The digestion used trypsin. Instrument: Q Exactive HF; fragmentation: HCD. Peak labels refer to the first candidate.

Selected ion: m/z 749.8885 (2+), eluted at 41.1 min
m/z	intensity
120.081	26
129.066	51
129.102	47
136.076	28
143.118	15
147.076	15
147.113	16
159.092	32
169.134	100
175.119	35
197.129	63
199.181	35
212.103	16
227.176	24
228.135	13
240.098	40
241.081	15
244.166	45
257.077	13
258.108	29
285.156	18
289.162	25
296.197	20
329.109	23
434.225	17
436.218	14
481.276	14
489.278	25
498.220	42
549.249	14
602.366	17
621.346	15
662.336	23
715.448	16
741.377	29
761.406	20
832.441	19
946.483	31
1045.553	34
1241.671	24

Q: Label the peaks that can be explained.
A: y1 +K (147.113); y4 +DAT (434.225); y5 +D (549.249); y6 +I (662.336); y7 +V (761.406); y8 +A (832.441); y9 +N (946.483); y10 +V (1045.553); y12 +PV (1241.671); y12 2+ (621.346); b2 +EQ (258.108); y1-H2O (129.102); b2-H2O (240.098); b2-NH3 (241.081); b4-H2O (436.218); precursor-NH3 2+ (741.377); int(VNA) (285.156); int(PVV) (296.197); int(PVVNA) (481.276)

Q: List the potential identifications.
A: EQPVVNAVIDDATK
Estimated confidence: very high, 99%

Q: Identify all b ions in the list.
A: b2.

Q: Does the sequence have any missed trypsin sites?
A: No site was missed.

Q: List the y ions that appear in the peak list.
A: y1, y4, y5, y6, y7, y8, y9, y10 and y12.

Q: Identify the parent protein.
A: Dihydrolipoyllysine-residue succinyltransferase component of 2-oxoglutarate dehydrogenase complex, mitochondrial (Dlst, Q9D2G2), residues 295 to 308.